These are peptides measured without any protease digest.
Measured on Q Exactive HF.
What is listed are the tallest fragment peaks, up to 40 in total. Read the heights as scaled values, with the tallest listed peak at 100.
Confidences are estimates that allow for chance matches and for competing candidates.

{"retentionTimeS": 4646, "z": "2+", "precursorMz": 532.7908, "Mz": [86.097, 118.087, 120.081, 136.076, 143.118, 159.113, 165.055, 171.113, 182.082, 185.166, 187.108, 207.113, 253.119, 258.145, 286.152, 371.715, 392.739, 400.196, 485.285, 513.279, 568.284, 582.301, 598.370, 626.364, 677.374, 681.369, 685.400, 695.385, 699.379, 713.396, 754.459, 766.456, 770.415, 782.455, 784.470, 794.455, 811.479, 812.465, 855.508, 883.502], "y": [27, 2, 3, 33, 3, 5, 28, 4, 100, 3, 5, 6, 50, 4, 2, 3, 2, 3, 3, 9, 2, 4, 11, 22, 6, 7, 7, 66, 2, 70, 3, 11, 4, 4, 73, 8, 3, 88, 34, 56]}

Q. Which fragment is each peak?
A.
| m/z | ion |
|---|---|
| 182.082 | y1 +Y |
| 253.119 | y2 +A |
| 286.152 | b2 +ER |
| 400.196 | b3 +N |
| 513.279 | b4 +L |
| 626.364 | b5 +L |
| 713.396 | b6 +S |
| 812.465 | b7 +V |
| 883.502 | b8 +A |
| 695.385 | b6-H2O |
| 794.455 | b7-H2O |
| 485.285 | a4 |
| 598.370 | a5 |
| 685.400 | a6 |
| 784.470 | a7 |
| 855.508 | a8 |
| 143.118 | int(VA-CO) |
| 159.113 | int(SV-CO) |
| 171.113 | int(VA) |
| 187.108 | int(SV) |
| 258.145 | int(SVA) |
| 86.097 | imm. L/I |
| 136.076 | imm. Y |

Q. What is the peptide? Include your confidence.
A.
* ERNLLSVAY [99%]

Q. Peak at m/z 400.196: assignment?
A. Peak m/z 400.196 -> b3: the first 3 residues (ERN), charge 1+.

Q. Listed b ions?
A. b2, b3, b4, b5, b6, b7 and b8.